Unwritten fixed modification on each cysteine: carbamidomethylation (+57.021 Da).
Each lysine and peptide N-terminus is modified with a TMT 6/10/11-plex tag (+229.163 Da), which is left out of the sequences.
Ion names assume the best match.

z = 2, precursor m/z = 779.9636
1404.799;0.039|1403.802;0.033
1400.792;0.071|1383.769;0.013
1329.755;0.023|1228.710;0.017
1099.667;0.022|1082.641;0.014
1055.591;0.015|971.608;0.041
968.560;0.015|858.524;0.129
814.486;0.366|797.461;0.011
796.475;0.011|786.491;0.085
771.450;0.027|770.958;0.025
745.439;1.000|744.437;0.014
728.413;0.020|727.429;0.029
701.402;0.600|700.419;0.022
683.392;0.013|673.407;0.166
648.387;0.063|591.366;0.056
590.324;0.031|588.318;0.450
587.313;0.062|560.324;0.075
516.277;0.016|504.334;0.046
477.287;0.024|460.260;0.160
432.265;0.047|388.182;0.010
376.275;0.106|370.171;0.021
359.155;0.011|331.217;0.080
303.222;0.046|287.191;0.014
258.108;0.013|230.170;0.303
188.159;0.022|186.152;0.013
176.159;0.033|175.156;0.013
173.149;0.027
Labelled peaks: y1 +K = 376.275 | y2 +Q = 504.334 | y3 +S = 591.366 | y4 +G = 648.387 | y5 +P = 745.439 | y6 +I = 858.524 | y7 +L = 971.608 | y8 +Q = 1099.667 | y9 +E = 1228.710 | b1 +T = 331.217 | b2 +E = 460.260 | b3 +Q = 588.318 | b4 +L = 701.402 | b5 +I = 814.486 | b7 +PG = 968.560 | b8 +S = 1055.591 | y5-H2O = 727.429 | y5-NH3 = 728.413 | y8-NH3 = 1082.641 | b4-H2O = 683.392 | b5-H2O = 796.475 | b5-NH3 = 797.461 | a1 = 303.222 | a2 = 432.265 | a3 = 560.324 | a4 = 673.407 | a5 = 786.491 | parent-H2O++ = 770.958 | parent-NH3++ = 771.450 | int(EQ) = 258.108 | int(PGSQ) = 370.171 | cleaved tag = 230.170
Rank 1: TEQLIPGSQK
Match confidence: 0.99
Modifications: only the fixed ones
Chemical formula: C63[13C]8H121N15[15N]2O21
Calculated mass: 1557.9132 Da
Precursor error: -0.4 ppm
Intensity explained: 89%
Cleavages seen: 9 of 9
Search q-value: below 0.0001
Source protein: Myosin heavy chain 95F (jar, Q01989)
Position in protein: 286-295

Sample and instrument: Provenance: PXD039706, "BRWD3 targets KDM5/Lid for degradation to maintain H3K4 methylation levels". The biological material was derived from Drosophila melanogaster. Sample details: material: embryos; time: 18-24 h after egg laying; extract: anti-HA immunoprecipitation; mixed conditions: BRWD3-HA IP and Oregon-R control IP, 3 replicates each. The protease here was trypsin. These are HCD spectra acquired on Orbitrap Fusion.